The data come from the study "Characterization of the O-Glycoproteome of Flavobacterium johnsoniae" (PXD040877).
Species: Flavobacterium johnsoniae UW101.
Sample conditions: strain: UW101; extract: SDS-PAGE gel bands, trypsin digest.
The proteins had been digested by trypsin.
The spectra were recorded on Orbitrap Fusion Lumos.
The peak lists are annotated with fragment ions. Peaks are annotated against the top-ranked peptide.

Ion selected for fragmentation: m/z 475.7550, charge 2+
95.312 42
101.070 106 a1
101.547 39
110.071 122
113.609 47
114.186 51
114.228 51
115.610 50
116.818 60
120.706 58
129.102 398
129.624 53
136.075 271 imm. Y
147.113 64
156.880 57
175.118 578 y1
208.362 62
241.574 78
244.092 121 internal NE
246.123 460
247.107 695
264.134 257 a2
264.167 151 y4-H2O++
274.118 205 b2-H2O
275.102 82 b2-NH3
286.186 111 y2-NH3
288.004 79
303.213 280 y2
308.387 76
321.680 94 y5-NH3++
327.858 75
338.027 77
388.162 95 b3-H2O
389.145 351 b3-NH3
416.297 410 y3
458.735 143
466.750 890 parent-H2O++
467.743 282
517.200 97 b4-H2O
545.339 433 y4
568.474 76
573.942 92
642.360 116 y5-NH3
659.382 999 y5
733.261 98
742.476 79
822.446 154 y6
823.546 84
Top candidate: QYNEIKR - 0.99
Modified residues: none | Calculated mass: 949.4981 Da | Matched intensity: 62% | Cleavages seen: 6 of 6 | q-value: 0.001 | From protein: DNA mismatch repair protein MutS (mutS, A5FJ63) | Position in protein: 16-22 | Precursor neutral mass: 949.495 Da | Order not fixed by the main ion series: none